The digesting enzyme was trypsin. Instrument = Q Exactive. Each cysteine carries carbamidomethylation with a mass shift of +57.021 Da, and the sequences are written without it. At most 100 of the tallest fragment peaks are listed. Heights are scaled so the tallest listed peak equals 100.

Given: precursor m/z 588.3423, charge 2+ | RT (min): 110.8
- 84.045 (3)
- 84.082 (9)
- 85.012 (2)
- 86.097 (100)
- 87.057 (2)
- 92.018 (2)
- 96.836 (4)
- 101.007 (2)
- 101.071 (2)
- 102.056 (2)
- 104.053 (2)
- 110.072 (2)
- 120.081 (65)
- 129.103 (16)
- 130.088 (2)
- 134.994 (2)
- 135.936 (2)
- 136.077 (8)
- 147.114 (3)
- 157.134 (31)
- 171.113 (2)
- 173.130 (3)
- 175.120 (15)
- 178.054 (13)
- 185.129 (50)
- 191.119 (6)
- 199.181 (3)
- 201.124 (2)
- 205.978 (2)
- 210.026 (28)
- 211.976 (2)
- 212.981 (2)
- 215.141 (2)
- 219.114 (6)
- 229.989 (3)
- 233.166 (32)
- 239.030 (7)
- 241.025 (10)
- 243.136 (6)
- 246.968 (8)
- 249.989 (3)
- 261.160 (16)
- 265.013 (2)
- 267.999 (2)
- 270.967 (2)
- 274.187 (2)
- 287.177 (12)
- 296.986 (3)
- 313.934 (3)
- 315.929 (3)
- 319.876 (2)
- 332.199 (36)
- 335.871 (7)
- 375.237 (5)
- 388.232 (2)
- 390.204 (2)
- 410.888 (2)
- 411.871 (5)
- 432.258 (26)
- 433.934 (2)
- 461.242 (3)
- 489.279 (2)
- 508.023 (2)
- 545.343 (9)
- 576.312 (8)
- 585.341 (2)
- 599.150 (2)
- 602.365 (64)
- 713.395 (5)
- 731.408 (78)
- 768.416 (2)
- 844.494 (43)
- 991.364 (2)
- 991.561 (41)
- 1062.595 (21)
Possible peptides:
1) IAFLEGIGSLR (near certain, 99%)
PTMs: none
Monoisotopic mass: 1174.6710 Da
Error: -0.8 ppm
Measured neutral mass: 1174.670 Da
Residues whose order the peaks leave open: S9-L10
Fragment matches: 175.120 y1, 375.237 y3, 432.258 y4, 545.343 y5, 602.365 y6, 731.408 y7, 844.494 y8, 991.561 y9, 1062.595 y10, 185.129 b2, 332.199 b3, 585.341 y6-17, 713.395 y7-18, 157.134 a2, 171.113 internal GI, 173.130 internal SL-28, 191.119 internal AF-28, 201.124 internal SL, 215.141 internal LE-28, 219.114 internal AF, 233.166 internal FL-28, 243.136 internal LE, 261.160 internal FL, 390.204 internal FLE, 461.242 internal AFLE, 84.045 imm. E-18, 86.097 imm. L/I, 102.056 imm. E, 120.081 imm. F